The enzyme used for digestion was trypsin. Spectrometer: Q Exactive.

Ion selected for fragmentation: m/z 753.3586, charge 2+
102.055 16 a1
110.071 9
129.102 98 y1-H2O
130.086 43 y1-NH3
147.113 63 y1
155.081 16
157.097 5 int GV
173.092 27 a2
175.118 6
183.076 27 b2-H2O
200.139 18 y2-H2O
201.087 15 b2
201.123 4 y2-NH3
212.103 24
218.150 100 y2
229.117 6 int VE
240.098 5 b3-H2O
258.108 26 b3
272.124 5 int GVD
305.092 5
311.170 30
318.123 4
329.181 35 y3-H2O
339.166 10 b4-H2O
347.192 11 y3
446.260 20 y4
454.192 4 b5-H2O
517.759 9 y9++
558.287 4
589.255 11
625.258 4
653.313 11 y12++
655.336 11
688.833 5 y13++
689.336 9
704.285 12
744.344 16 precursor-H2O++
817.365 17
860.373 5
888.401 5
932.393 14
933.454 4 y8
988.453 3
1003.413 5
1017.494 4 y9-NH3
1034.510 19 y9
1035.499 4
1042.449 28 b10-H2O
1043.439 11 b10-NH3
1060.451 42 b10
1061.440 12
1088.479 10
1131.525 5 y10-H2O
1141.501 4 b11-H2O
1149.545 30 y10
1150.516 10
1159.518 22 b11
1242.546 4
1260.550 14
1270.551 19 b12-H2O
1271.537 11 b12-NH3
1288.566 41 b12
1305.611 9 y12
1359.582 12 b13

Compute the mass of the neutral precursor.
It comes to 1504.703 Da, via (m/z − 1.00728) × 2.

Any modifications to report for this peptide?
No, nothing to report.

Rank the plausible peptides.
EAGVDTSREDVEAK
Conf.: almost certain, 99%
Alternatives: nothing close

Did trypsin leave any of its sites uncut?
Yes: after R8 (1 in all).